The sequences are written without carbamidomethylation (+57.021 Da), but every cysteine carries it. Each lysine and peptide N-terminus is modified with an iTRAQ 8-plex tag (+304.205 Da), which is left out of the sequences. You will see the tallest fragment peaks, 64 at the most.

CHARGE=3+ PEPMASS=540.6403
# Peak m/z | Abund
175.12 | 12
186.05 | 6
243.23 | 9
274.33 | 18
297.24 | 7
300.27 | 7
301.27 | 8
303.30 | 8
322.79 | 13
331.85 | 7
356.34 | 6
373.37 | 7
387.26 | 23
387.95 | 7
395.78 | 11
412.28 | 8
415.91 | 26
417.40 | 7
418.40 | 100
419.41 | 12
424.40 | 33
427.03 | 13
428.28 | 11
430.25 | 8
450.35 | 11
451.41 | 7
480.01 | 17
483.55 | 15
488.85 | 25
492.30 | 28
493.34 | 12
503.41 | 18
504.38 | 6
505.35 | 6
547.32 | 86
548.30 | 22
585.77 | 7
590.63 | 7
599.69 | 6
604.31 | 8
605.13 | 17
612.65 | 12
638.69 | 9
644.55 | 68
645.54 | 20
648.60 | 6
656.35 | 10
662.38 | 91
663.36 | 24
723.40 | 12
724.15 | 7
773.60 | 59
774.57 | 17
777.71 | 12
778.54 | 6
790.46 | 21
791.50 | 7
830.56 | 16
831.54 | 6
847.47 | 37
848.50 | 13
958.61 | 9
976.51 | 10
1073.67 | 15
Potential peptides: {"LILEGQDPFQR": "confident"}
Modified residues: only the fixed ones
Calculated monoisotopic mass: 1618.8986 Da
Precursor error: +0.3 ppm
Bonds covered: 9 of 10
Source protein: ubiquitinyl hydrolase 1 (Usp38, D3Z8K5)
Order not fixed by the main ion series: none
Ions assigned: 175.12 y1; 274.33 y4++; 303.30 y2; 322.79 y5-H2O++ or b3++; 331.85 y5++; 395.78 y6++; 415.91 b5++ or y7-NH3++; 418.40 b1; 419.41 b1 13C; 424.40 y7++; 450.35 y3; 480.01 b6++ or y8-H2O++; 488.85 y8++; 503.41 a2; 547.32 y4; 548.30 y4 13C; 644.55 b3; 645.54 b3 13C; 662.38 y5; 663.36 y5 13C; 723.40 b10++; 773.60 b4; 774.57 b4 13C; 790.46 y6; 791.50 y6 13C; 830.56 b5; 831.54 b5 13C; 847.47 y7; 848.50 y7 13C; 958.61 b6; 976.51 y8; 1073.67 b7

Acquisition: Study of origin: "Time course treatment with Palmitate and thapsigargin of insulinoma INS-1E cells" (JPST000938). The sample is from Rattus rattus. Sample conditions: material: INS-1E insulinoma cells; strain: INS-1E. Proteins were proteolysed with trypsin. The peptide ions were fragmented by CID; the mass spectrometer was LTQ Orbitrap Velos. Fragment masses are of low resolution, good to about 0.5 m/z.